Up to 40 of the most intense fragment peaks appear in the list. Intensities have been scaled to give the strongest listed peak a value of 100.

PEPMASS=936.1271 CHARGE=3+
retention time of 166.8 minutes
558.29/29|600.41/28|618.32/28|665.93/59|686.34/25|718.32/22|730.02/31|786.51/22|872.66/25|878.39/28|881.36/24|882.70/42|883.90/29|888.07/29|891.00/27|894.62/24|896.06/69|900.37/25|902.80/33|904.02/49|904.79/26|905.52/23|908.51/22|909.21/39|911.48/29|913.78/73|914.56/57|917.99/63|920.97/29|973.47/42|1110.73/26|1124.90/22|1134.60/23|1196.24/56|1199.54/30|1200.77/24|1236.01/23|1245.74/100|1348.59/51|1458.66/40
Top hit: (tmt)-GAASSTDSLDTLSN(deam)GPEGC(cam)VVAAVAAR
Probability: 0.85
Could also be: -
Mods: a TMT 6/10/11-plex tag on the N-terminus, deamidation on N14 and carbamidomethylation on C19
Formula: C112[13C]4H193N32[15N]O45S
Theoretical neutral mass: 2805.3654 Da
Error: -2.1 ppm
Share of listed intensity explained: 43%
Bond coverage: 10 of 26
Organism: Mus musculus
Observed mass: 2805.359 Da
Order not shown by the fragments: G1-L9, N14-G15, P16-E17, G18-V21, A25-R27
Assignments:
  558.29 y6
  600.41 y12^2
  618.32 b11^2
  686.34 b6-H2O or y14^2
  718.32 b13^2
  730.02 y15^2
  786.51 y16^2
  878.39 a8
  894.62 y18^2
  908.51 b17-H2O^2
  973.47 y10
  1124.90 b21^2
  1134.60 b10
  1196.24 b23^2
  1199.54 y12
  1245.74 b24^2
  1348.59 b12
  1458.66 y15

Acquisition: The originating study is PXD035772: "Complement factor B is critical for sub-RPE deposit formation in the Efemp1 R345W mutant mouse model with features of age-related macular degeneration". In terms of species, the sample is from Mus musculus. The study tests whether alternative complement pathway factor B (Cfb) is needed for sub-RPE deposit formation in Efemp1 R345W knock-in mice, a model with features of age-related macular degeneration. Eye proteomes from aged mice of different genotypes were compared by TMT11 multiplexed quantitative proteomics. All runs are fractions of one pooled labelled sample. Proteins were digested with trypsin. MS instrument: Orbitrap Fusion Lumos | fragmentation: CID. Fragment m/z values are accurate only to about 0.5.